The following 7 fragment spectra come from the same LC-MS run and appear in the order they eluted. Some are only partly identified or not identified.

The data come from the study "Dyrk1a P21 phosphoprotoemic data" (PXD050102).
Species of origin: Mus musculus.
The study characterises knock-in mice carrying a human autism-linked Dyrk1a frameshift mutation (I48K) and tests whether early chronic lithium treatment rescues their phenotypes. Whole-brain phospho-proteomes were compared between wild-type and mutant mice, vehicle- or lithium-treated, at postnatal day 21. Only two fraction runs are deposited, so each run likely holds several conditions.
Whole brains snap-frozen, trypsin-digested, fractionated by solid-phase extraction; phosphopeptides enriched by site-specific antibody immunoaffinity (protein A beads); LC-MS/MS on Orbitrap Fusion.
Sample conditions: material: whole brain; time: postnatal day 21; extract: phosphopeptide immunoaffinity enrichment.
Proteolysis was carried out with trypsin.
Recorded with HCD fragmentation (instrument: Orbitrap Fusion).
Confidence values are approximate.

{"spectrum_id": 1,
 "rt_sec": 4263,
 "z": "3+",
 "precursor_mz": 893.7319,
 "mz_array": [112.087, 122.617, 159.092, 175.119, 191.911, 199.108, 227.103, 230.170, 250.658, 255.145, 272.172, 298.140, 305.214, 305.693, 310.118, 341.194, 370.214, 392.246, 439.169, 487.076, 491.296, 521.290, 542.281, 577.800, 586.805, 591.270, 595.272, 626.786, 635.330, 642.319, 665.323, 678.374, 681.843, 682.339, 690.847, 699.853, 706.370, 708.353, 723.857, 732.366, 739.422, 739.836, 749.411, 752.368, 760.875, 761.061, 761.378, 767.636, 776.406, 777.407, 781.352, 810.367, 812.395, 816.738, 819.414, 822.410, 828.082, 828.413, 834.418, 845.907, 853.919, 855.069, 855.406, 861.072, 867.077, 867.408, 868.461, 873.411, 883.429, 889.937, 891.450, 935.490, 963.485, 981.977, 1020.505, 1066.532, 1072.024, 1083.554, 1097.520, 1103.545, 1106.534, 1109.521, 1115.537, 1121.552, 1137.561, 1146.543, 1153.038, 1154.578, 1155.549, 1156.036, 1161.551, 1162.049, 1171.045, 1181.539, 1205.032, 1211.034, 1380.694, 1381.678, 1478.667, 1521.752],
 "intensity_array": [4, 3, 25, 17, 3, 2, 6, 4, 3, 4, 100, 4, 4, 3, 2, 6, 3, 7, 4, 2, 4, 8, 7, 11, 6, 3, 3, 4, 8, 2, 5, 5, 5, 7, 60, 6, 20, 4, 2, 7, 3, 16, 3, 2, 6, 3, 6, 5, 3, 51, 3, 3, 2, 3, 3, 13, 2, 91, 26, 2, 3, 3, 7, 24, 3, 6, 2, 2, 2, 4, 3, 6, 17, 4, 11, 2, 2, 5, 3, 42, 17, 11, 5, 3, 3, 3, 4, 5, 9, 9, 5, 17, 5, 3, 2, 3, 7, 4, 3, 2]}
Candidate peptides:
1. [TMTpro]-SEGGAAWGT[Phospho]PEASQEELRS[Phospho]PR: near certain
Intensity explained: 58%; Source protein: Striated muscle-specific serine/threonine-protein kinase (Speg, Q62407); Stretches of unproven order: P10-E11, S13-E16
Peaks accounted for: 175.12 -> y1, 272.17 -> y2, 439.17 -> y3, 595.27 -> y4, 298.14 -> y4^2, 708.35 -> y5, 1181.54 -> y9, 591.27 -> y9^2, 626.79 -> y10^2, 1478.67 -> y12, 739.84 -> y12^2, 392.25 -> b1, 521.29 -> b2, 635.33 -> b4, 706.37 -> b5, 777.41 -> b6, 963.49 -> b7, 1020.51 -> b8, 255.15 -> y2-NH3, 341.19 -> y3-H3PO4, 305.69 -> y5-H3PO4^2, 739.42 -> y6-H3PO4, 370.21 -> y6-H3PO4^2, 868.46 -> y7-H3PO4, 1083.55 -> y9-H3PO4, 542.28 -> y9-H3PO4^2, 577.80 -> y10-H3PO4^2, 642.32 -> y11-H3PO4^2, 1380.69 -> y12-H3PO4, 690.85 -> y12-H3PO4^2, 781.35 -> y13-H3PO4^2, 1103.55 -> b9-H3PO4, 1072.02 -> b18-H3PO4^2, 678.37 -> a5, 749.41 -> a6, 935.49 -> a7, 861.07 -> precursor-H3PO4^3, 199.11 -> internal-PE-CO, 227.10 -> internal-PE, 112.09 -> imm R-NH3, 159.09 -> imm W, 305.21 -> intact tag

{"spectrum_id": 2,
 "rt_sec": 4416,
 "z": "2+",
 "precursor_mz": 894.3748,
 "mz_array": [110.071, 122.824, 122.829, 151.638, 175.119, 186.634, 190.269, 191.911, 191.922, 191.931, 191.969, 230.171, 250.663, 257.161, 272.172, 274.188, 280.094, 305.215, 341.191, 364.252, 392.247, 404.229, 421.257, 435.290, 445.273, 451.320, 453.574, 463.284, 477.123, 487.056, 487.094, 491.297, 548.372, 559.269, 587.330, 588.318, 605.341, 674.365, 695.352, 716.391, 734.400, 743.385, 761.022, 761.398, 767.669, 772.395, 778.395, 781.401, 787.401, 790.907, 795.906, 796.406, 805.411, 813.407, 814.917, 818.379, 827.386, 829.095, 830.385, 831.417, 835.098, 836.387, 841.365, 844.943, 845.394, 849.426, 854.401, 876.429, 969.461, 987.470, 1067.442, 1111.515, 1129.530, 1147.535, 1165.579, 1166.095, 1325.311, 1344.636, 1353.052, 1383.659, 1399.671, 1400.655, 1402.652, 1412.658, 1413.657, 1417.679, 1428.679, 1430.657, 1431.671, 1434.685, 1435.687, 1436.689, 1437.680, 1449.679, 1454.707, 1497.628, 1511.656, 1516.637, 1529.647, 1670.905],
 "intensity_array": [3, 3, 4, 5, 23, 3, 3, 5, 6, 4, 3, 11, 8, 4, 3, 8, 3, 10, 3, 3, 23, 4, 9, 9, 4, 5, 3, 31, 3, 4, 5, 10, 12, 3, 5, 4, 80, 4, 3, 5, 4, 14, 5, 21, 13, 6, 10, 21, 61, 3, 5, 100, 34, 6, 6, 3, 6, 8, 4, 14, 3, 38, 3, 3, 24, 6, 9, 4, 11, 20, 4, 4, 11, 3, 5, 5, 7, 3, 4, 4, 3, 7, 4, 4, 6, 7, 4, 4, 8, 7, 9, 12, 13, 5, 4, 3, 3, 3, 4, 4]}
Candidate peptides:
1. [TMTpro]-SAPSS[Phospho]DSS[Phospho]PSFVR: toss-up
2. [TMTpro]-SAPS[Phospho]SDSS[Phospho]PSFVR: long shot
3. [TMTpro]-SAPSSDS[Phospho]S[Phospho]PSFVR: long shot
Same sequence; the site is what is uncertain.
Source protein: Sterile alpha motif domain-containing protein 14 (Samd14, Q8K070)
Peaks accounted for (top candidate): 175.12 -> y1, 274.19 -> y2, 421.26 -> y3, 605.34 -> y5, 392.25 -> b1, 463.28 -> b2, 257.16 -> y2-NH3, 404.23 -> y3-NH3, 587.33 -> y5-H2O, 588.32 -> y5-NH3, 674.37 -> y6-H3PO4, 761.40 -> y7-H3PO4, 841.37 -> y7-H2O, 876.43 -> y8-H3PO4, 445.27 -> b2-H2O, 716.39 -> b5-H3PO4, 831.42 -> b6-H3PO4, 364.25 -> a1, 435.29 -> a2, 845.39 -> precursor-H3PO4^2, 305.22 -> intact tag

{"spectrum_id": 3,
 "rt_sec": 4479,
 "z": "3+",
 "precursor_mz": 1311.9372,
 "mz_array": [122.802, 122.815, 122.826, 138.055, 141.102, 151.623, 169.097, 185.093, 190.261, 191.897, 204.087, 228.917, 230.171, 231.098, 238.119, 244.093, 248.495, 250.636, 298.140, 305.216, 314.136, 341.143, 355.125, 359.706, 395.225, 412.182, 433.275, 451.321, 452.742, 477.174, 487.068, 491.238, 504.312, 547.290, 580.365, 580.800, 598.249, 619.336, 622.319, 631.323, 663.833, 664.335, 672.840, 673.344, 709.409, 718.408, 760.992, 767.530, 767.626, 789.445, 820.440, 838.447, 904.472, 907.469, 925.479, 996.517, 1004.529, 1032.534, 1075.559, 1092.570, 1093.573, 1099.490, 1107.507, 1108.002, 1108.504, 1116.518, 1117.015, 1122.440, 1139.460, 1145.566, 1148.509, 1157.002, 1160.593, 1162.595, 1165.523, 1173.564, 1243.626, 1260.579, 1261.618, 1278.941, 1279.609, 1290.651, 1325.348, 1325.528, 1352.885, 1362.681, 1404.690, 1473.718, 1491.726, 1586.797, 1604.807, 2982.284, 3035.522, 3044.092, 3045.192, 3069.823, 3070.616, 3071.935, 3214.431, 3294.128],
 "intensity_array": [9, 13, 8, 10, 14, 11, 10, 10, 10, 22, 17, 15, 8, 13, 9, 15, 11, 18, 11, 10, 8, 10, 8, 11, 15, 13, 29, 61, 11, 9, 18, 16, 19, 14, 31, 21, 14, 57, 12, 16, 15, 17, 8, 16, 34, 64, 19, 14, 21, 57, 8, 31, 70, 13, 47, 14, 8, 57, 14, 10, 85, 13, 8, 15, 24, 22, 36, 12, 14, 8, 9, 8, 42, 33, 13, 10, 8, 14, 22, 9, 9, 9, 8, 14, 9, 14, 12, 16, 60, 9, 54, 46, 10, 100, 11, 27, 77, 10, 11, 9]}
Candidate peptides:
1. [TMTpro]-QADVADQQTTELPAENGETENQS[Phospho]PASEEEK[TMTpro]: near certain
Intensity explained: 56%; Source protein: Non-histone chromosomal protein HMG-14 (Hmgn1, P18608); Stretches of unproven order: P13-Q22
Peaks accounted for: 451.32 -> y1, 580.37 -> y2, 709.41 -> y3, 838.45 -> y4, 925.48 -> y5, 996.52 -> y6, 1093.57 -> y7, 547.29 -> y7^2, 1260.58 -> y8, 1165.52 -> y18^2, 433.28 -> b1, 504.31 -> b2, 619.34 -> b3, 718.41 -> b4, 789.45 -> b5, 904.47 -> b6, 1032.53 -> b7, 1160.59 -> b8, 1261.62 -> b9, 1362.68 -> b10, 1491.73 -> b11, 1604.81 -> b12, 820.44 -> y4-H2O, 907.47 -> y5-H2O, 1075.56 -> y7-H2O, 1162.60 -> y8-H3PO4, 1290.65 -> y9-H3PO4, 1404.69 -> y10-H3PO4, 1116.52 -> y18-H3PO4^2, 1157.00 -> y18-NH3^2, 1243.63 -> b9-H2O, 1473.72 -> b11-H2O, 1586.80 -> b12-H2O, 141.10 -> internal-PA-CO, 169.10 -> internal-PA, 231.10 -> internal-TE, 244.09 -> internal-DQ, 298.14 -> internal-PAE, 412.18 -> internal-PAEN, 598.25 -> internal-PAENGE, 305.22 -> intact tag, 1117.02 -> y18-H3PO4^2+i

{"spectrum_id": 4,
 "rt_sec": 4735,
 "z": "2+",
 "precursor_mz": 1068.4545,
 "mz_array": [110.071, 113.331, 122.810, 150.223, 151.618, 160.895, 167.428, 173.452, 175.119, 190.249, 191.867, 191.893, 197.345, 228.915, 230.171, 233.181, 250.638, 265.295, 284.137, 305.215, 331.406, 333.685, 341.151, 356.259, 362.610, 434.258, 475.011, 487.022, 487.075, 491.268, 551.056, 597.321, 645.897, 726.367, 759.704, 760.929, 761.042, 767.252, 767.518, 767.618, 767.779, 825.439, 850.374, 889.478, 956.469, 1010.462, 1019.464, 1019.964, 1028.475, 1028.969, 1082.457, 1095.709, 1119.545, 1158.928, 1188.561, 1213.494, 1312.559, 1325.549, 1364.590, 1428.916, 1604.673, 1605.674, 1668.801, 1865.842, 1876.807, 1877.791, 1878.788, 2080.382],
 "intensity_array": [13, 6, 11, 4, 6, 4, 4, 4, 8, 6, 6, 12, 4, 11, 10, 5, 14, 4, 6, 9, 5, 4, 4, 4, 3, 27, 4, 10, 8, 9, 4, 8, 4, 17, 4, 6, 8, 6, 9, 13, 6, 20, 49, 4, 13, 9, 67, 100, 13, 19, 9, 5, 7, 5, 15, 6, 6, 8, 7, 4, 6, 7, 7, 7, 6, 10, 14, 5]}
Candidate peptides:
1. [TMTpro]-EYEVMYS[Phospho]PSC[Carbamidomethyl]ETTR: near certain
Intensity explained: 51%; Source protein: La-related protein 4 (Larp4, Q8BWW4); Stretches of unproven order: P8-T13
Peaks accounted for: 175.12 -> y1, 850.37 -> y7, 434.26 -> b1, 597.32 -> b2, 726.37 -> b3, 825.44 -> b4, 956.47 -> b5, 1119.55 -> b6, 1082.46 -> y9-H3PO4, 1213.49 -> y10-H3PO4, 1312.56 -> y11-H3PO4, 1604.67 -> y13-H3PO4, 1188.56 -> b7-H3PO4, 1019.46 -> precursor-H3PO4^2, 305.22 -> intact tag, 1019.96 -> precursor-H3PO4^2+i, 1605.67 -> y13-H3PO4+i

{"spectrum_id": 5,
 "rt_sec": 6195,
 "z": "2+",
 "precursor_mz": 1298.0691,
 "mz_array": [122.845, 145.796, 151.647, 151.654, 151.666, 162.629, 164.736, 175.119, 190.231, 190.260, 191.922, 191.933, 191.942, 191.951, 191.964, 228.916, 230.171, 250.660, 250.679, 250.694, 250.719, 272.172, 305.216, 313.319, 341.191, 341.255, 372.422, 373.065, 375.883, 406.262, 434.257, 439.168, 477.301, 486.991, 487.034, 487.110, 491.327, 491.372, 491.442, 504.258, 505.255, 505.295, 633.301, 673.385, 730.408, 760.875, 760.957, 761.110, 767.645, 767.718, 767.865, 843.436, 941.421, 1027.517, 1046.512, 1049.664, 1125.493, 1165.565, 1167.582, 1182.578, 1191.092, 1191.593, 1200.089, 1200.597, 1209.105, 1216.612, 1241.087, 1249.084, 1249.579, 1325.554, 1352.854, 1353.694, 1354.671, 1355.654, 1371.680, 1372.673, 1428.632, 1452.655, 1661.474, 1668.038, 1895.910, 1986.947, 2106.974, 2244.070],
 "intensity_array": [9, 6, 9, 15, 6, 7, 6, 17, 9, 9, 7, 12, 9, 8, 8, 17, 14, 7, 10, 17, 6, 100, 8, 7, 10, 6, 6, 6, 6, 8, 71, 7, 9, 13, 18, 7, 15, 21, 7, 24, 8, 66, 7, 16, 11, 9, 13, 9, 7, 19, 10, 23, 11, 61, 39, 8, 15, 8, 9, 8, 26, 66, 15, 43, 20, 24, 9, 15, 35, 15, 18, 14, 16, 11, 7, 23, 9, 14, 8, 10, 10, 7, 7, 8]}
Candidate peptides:
1. [TMTpro]-EAPAGGSGDGLSS[Phospho]PSPLEYS[Phospho]PR: very likely
Intensity explained: 45%; Source protein: Rootletin (Crocc, Q8CJ40); Stretches of unproven order: P3-A4, G6-D9, G10-L11, S12-S13, P14-S15, P16-Y19
Peaks accounted for: 175.12 -> y1, 272.17 -> y2, 439.17 -> y3, 941.42 -> y7, 1125.49 -> y9, 434.26 -> b1, 505.30 -> b2, 673.39 -> b4, 730.41 -> b5, 1046.51 -> b9, 1216.61 -> b11, 341.19 -> y3-H3PO4, 504.26 -> y4-H3PO4, 633.30 -> y5-H3PO4, 843.44 -> y7-H3PO4, 1027.52 -> y9-H3PO4, 1372.67 -> b13-H3PO4, 406.26 -> a1, 477.30 -> a2, 1249.08 -> precursor-H3PO4^2, 305.22 -> intact tag, 1249.58 -> precursor-H3PO4^2+i

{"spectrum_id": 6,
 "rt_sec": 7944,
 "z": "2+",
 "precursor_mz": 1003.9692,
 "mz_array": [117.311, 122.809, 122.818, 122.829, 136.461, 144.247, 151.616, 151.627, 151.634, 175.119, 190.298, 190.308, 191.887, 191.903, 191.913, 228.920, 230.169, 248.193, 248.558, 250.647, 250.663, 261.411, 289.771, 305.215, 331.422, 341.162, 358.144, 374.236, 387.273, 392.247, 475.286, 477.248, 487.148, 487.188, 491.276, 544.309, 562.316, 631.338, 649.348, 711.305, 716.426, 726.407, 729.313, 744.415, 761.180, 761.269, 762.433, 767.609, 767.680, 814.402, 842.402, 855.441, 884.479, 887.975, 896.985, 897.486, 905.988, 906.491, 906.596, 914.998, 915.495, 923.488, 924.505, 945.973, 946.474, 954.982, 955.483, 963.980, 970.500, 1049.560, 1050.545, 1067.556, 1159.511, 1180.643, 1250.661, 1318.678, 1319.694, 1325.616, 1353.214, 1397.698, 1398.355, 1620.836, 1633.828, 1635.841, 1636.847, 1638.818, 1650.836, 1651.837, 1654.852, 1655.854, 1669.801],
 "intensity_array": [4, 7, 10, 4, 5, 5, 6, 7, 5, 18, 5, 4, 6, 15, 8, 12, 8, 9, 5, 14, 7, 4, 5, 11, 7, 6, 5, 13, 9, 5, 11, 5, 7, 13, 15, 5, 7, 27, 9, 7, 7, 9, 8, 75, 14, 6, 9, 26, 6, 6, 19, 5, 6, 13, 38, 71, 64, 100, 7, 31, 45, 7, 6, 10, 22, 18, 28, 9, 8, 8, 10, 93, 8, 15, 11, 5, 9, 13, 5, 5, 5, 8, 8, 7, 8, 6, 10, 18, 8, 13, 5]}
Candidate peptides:
1. [TMTpro]-ST[Phospho]SS[Phospho]LPPEPMEIVR: toss-up
2. [TMTpro]-STS[Phospho]S[Phospho]LPPEPMEIVR: toss-up
3. [TMTpro]-S[Phospho]TSS[Phospho]LPPEPMEIVR: long shot
Same sequence; the site is what is uncertain.
Source protein: Potassium voltage-gated channel subfamily B member 1 (Kcnb1, Q03717)
Peaks accounted for (top candidate): 175.12 -> y1, 387.27 -> y3, 744.42 -> y6, 970.50 -> y8, 1067.56 -> y9, 1180.64 -> y10, 392.25 -> b1, 726.41 -> y6-H2O, 855.44 -> y7-H2O, 477.25 -> y8-NH3^2, 1049.56 -> y9-H2O, 475.29 -> b2-H3PO4, 562.32 -> b3-H3PO4, 729.31 -> b4-H3PO4, 842.40 -> b5-H3PO4, 954.98 -> precursor-H3PO4^2, 358.14 -> internal-EPM, 487.19 -> internal-EPME, 305.22 -> intact tag, 955.48 -> precursor-H3PO4^2+i

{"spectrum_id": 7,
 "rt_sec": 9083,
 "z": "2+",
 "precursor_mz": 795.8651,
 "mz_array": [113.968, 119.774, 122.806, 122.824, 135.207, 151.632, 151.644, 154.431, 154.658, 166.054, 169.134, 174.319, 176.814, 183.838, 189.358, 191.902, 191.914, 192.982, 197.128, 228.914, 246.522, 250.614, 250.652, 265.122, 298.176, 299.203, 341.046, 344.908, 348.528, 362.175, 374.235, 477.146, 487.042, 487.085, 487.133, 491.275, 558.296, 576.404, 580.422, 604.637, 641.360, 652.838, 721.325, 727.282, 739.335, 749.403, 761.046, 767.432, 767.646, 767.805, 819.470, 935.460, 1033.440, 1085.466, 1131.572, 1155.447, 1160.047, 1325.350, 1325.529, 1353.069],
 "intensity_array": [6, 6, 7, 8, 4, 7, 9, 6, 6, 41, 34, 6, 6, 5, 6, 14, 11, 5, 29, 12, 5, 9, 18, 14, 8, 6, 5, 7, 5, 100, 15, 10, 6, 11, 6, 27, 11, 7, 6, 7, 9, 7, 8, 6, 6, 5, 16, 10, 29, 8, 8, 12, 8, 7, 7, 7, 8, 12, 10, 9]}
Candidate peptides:
1. [TMTpro]-S[Phospho]PTS[Phospho]PVPVPVM[Oxidation]: very likely
2. [TMTpro]-S[Phospho]PT[Phospho]SPVPVPVM[Oxidation]: long shot
3. [TMTpro]-SPT[Phospho]S[Phospho]PVPVPVM[Oxidation]: long shot
Same sequence; the site is what is uncertain.
Intensity explained: 29%; Source protein: Protein kinase C gamma type (Prkcg, P63318); Stretches of unproven order: S1-V6, P7-V8
Peaks accounted for (top candidate): 166.05 -> y1, 265.12 -> y2, 362.18 -> y3, 558.30 -> y5, 1033.44 -> b6, 298.18 -> y3-CH4SO, 739.34 -> b4-H3PO4, 935.46 -> b6-H3PO4, 1131.57 -> b8-H3PO4